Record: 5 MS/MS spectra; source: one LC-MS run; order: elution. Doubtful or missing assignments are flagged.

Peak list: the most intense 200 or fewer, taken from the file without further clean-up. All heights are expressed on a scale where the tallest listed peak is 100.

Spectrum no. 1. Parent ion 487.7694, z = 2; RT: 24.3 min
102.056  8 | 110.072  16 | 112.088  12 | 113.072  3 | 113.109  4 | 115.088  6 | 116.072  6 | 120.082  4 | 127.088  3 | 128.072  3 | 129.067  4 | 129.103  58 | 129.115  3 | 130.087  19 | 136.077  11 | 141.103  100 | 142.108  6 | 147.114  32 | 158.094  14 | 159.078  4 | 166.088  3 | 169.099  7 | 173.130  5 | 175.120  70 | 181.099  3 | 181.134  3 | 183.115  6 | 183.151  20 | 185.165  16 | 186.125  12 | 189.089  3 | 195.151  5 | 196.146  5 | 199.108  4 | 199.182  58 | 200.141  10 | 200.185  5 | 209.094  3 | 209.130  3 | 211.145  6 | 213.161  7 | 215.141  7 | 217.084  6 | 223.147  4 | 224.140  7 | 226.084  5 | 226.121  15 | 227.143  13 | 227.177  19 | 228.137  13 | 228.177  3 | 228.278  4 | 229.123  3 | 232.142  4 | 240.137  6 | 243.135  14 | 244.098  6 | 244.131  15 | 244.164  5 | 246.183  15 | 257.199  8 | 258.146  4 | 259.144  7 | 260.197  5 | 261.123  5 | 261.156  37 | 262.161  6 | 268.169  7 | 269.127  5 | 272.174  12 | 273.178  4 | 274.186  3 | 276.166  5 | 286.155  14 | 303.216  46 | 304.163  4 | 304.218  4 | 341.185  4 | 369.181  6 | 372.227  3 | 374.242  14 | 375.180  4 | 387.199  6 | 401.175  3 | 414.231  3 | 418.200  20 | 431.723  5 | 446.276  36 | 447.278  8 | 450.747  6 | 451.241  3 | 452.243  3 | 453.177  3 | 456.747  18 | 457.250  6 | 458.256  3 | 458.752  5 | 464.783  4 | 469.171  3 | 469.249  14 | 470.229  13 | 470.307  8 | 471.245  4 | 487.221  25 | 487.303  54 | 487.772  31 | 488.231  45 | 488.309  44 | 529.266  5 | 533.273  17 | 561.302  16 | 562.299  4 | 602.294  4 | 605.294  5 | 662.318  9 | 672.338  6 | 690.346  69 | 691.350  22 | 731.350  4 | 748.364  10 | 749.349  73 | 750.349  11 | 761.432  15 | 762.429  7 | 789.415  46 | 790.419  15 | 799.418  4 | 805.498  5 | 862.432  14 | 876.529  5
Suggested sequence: K[+57.0215]VEDGLTR [70%]; else [+57.0215]-KVEDGLTR [15%]
The fragments leave the site open.
Precursor neutral mass: 973.524 Da
Ion assignments, taking the likeliest candidate: 102.056: imm. E, 112.088: imm. R-NH3, 129.115: imm. R, 158.094: y1-NH3, 175.120: y1, 257.199: a2, 259.144: y2-NH3, 268.169: b2-NH3, 276.166: y2, 341.185: b6-H2O++, 372.227: y3-NH3, 446.276: y4, 447.278: y4 isotope, 487.772: precursor++, 529.266: b4, 561.302: y5, 672.338: y6-H2O, 690.346: y6, 691.350: y6 isotope, 789.415: y7, 790.419: y7 isotope

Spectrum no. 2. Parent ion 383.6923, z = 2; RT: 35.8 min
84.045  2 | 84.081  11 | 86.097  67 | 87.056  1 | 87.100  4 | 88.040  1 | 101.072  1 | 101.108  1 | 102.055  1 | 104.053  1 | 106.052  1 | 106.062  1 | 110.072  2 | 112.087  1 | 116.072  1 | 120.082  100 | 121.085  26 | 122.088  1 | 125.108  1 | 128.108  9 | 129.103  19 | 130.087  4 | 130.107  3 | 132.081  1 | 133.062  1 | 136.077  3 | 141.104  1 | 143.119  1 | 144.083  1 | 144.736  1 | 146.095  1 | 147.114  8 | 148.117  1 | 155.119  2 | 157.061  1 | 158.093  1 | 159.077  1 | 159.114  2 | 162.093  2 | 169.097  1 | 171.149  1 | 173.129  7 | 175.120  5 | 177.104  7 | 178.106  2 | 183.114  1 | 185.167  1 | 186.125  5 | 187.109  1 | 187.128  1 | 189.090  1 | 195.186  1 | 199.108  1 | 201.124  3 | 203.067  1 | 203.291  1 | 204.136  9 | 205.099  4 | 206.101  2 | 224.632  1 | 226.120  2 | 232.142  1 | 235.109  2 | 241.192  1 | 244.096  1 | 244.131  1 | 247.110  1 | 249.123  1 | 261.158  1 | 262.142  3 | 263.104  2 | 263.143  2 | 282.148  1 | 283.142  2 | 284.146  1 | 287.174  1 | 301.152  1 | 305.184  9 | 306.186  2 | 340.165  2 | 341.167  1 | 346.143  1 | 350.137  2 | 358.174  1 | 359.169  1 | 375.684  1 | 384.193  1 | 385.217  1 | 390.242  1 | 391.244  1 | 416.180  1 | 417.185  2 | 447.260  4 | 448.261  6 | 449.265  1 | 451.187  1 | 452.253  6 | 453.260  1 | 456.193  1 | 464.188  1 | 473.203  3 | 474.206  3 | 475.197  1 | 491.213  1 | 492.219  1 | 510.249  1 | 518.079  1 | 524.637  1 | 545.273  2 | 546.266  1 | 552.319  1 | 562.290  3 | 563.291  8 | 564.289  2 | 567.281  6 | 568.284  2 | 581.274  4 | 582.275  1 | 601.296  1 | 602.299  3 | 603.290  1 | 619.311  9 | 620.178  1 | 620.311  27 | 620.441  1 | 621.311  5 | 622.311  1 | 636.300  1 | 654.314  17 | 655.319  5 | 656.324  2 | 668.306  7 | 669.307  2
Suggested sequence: FGDGKDK [95%]
Elemental formula: C33H51N9O12
Mass error: +5.6 ppm
Share of listed intensity explained: 40%
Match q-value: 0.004
Precursor neutral mass: 765.370 Da
Ion assignments: 84.081: imm. K-NH3, 88.040: imm. D, 101.108: imm. K, 120.082: imm. F, 121.085: imm. F isotope, 122.088: imm. F 2nd isotope, 129.103: y1-H2O, 130.087: y1-NH3, 130.107: y1-H2O isotope, 147.114: y1, 148.117: y1 isotope, 177.104: a2, 205.099: b2, 244.131: y2-H2O, 262.142: y2, 301.152: y6-H2O++, 358.174: int GDGK, 390.242: y3, 416.180: int DGKD, 447.260: y4, 562.290: y5, 601.296: y6-H2O, 619.311: y6

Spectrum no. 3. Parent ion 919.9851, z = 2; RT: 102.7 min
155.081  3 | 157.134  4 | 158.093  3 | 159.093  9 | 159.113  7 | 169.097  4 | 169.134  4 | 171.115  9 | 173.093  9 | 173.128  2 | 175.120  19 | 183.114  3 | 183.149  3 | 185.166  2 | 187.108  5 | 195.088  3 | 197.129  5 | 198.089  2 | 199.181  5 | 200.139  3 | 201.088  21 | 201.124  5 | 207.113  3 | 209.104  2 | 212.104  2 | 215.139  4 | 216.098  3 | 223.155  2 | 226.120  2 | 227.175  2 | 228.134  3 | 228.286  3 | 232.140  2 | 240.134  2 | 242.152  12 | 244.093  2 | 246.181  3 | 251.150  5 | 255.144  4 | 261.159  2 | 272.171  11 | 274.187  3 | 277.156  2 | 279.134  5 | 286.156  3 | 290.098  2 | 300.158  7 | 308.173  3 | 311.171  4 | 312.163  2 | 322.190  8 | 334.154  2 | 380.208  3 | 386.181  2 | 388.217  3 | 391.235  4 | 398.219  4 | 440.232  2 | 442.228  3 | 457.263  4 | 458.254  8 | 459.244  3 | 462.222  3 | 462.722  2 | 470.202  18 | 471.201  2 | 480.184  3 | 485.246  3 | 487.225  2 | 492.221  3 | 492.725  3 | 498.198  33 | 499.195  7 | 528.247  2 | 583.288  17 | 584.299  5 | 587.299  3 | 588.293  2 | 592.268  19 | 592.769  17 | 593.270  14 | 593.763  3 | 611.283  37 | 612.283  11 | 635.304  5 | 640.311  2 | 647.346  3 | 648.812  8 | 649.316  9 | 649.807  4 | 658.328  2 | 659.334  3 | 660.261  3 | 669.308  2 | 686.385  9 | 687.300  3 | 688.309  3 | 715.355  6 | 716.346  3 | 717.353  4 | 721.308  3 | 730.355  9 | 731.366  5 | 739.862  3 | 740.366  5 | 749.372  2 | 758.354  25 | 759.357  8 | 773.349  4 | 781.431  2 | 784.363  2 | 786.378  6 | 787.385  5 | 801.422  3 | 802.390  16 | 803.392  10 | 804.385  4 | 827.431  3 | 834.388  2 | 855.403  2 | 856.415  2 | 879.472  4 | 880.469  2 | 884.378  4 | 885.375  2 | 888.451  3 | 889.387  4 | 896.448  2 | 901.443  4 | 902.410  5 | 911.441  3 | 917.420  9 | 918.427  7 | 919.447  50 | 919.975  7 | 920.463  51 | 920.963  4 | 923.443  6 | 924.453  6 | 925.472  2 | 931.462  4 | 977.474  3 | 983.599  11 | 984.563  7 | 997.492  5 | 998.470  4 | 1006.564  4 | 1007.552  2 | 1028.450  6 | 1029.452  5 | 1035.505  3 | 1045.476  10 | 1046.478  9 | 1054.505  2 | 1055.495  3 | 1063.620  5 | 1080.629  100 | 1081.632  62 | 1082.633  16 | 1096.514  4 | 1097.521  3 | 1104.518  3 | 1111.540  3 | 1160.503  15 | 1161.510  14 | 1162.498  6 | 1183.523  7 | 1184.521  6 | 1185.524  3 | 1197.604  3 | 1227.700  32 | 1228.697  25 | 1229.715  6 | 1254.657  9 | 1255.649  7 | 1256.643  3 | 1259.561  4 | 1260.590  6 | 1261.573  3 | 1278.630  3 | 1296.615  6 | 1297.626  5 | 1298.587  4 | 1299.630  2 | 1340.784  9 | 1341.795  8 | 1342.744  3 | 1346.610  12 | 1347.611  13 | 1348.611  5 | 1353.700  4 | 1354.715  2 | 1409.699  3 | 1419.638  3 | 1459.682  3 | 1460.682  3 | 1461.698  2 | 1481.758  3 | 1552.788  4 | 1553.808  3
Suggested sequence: VWAGAVGSLTDAAHDVLR picked at isotope +1 [30%]
Precursor neutral mass: 1837.956 Da (M+1 peak)
Ion assignments: 158.093: y1-NH3, 159.093: imm. W, 175.120: y1, 286.156: b2, 485.246: b5, 717.353: b15-H2O++, 781.431: y7, 896.448: y8, 997.492: y9, 1197.604: y11, 1254.657: y12, 1255.649: y12 isotope, 1256.643: y12 2nd isotope, 1353.700: y13, 1354.715: y13 isotope, 1481.758: y15, 1552.788: y16

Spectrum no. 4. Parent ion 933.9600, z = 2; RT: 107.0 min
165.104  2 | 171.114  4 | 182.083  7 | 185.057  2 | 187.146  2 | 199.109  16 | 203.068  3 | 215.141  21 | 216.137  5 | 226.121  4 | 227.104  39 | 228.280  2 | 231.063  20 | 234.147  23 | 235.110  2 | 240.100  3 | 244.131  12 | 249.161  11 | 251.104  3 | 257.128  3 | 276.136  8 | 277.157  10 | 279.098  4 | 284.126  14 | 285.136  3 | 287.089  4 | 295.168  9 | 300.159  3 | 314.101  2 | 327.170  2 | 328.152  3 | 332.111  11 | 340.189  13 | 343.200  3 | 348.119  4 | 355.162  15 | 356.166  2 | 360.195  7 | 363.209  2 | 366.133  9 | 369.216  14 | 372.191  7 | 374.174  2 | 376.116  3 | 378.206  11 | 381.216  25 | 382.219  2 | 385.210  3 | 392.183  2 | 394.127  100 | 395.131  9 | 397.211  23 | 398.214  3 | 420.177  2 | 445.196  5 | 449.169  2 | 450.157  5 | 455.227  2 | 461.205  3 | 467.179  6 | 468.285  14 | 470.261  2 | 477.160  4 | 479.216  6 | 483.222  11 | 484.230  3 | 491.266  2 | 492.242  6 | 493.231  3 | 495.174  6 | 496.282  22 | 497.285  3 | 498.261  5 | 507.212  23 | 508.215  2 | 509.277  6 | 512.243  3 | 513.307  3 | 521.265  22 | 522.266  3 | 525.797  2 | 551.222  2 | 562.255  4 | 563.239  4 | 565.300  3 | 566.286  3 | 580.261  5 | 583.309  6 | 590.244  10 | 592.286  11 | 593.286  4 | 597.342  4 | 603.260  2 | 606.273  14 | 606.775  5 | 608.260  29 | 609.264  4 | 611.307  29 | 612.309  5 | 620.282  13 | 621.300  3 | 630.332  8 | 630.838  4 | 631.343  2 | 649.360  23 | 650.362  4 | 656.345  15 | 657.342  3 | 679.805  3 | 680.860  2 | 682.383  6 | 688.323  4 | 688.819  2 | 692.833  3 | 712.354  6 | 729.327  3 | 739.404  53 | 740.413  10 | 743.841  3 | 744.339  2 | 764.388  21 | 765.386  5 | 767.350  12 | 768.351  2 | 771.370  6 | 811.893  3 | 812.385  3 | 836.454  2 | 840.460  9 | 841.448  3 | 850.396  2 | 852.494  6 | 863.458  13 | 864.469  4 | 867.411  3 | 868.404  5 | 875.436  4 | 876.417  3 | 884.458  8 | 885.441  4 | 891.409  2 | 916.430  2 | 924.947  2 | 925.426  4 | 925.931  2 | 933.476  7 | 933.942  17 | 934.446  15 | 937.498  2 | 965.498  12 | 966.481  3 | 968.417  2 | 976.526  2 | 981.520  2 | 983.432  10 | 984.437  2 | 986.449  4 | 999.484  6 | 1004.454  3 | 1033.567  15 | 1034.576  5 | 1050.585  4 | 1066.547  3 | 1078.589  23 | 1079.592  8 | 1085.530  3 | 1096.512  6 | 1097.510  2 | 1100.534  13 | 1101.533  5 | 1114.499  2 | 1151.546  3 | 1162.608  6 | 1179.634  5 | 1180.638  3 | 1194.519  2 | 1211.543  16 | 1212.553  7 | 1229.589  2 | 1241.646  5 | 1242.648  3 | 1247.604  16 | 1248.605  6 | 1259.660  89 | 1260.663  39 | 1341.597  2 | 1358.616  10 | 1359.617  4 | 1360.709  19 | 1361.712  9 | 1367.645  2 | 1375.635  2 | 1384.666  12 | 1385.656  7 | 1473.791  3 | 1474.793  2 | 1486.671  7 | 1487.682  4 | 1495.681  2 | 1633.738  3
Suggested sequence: DDYLTPEGLVDKPELY [99%]
Elemental formula: C85H127N17O30
Mass error: +6.4 ppm
Share of listed intensity explained: 44%
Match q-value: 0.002
Precursor neutral mass: 1865.905 Da
Ion assignments: 182.083: y1, 203.068: a2, 231.063: b2, 277.157: y2-H2O, 284.126: int PEG, 295.168: y2, 300.159: int EGL, 328.152: int TPE, 340.189: int PEL, 343.200: int VDK, 360.195: int YLT-H2O, 366.133: a3, 376.116: b3-H2O, 378.206: int YLT, 385.210: int GLVD, 392.183: int DYL, 394.127: b3, 395.131: b3 isotope, 397.211: int PEGL, 398.214: int PEGL isotope, 468.285: int KPEL, 479.216: a4, 493.231: int DYLT, 496.282: int PEGLV, 497.285: int PEGLV isotope, 507.212: b4, 508.215: b4 isotope, 521.265: y4, 522.266: y4 isotope, 608.260: b5, 609.264: b5 isotope, 611.307: int PEGLVD, 612.309: int PEGLVD isotope, 630.332: y11++, 630.838: y11++ isotope, 631.343: y11++ 2nd isotope, 649.360: y5, 650.362: y5 isotope, 680.860: y12++, 764.388: y6, 765.386: y6 isotope, 863.458: y7, 924.947: precursor-H2O++, 986.449: b9-H2O, 1033.567: y9, 1034.576: y9 isotope, 1085.530: b10-H2O, 1162.608: y10, 1241.646: y11-H2O, 1242.648: y11-H2O isotope, 1259.660: y11, 1260.663: y11 isotope, 1360.709: y12, 1361.712: y12 isotope, 1473.791: y13, 1474.793: y13 isotope

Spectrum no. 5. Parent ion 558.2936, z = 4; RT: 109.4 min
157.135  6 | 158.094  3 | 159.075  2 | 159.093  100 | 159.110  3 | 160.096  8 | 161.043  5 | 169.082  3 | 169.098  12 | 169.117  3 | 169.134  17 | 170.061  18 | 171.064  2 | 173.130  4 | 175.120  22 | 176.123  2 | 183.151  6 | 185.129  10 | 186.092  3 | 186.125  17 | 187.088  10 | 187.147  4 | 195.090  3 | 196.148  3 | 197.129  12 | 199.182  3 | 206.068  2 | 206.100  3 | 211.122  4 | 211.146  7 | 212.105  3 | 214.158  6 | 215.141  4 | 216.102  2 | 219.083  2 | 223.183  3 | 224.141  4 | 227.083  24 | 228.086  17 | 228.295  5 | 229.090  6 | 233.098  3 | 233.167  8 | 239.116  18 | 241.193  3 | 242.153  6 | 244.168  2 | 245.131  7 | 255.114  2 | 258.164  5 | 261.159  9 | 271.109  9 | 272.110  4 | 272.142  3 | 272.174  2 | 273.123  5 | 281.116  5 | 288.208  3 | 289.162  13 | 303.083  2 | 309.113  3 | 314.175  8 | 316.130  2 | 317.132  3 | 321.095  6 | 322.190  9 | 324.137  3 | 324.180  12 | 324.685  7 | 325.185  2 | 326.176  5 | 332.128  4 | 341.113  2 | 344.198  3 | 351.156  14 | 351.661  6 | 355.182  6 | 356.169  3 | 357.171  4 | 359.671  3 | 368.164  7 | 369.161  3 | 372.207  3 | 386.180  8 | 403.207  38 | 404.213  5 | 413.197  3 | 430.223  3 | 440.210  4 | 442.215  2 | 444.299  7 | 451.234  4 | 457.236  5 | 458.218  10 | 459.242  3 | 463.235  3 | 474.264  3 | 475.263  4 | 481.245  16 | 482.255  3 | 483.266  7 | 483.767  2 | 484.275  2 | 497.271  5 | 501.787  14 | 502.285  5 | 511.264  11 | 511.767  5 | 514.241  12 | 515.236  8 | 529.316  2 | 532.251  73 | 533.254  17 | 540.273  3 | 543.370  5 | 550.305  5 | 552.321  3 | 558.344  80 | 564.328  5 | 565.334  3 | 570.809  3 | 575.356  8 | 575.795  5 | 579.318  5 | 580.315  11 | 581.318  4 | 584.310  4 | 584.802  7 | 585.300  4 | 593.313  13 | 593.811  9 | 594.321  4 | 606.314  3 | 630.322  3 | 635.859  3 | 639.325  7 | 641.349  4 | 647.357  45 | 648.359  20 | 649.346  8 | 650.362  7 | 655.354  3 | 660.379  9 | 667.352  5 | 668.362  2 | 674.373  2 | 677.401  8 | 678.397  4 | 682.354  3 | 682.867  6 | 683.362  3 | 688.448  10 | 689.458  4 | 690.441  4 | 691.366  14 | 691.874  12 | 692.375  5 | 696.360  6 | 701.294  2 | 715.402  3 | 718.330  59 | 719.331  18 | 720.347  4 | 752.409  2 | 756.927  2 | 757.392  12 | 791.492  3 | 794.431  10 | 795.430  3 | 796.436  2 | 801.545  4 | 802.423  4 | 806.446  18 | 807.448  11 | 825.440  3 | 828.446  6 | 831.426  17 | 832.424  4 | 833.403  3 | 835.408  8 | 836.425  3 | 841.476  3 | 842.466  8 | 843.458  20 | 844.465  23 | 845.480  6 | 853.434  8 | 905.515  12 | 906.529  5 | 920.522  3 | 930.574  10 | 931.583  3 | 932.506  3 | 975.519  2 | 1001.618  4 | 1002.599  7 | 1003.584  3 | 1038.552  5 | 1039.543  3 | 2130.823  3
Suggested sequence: unassigned
Precursor neutral mass: 2229.145 Da

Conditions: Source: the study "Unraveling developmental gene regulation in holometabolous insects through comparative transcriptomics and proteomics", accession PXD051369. Biological source: Bombyx mori. Experimental condition: material: whole animal; time: egg, freshly laid (white); stage: egg. Proteolysis was carried out with trypsin. MS instrument: Orbitrap Exploris 480 | fragmentation: HCD.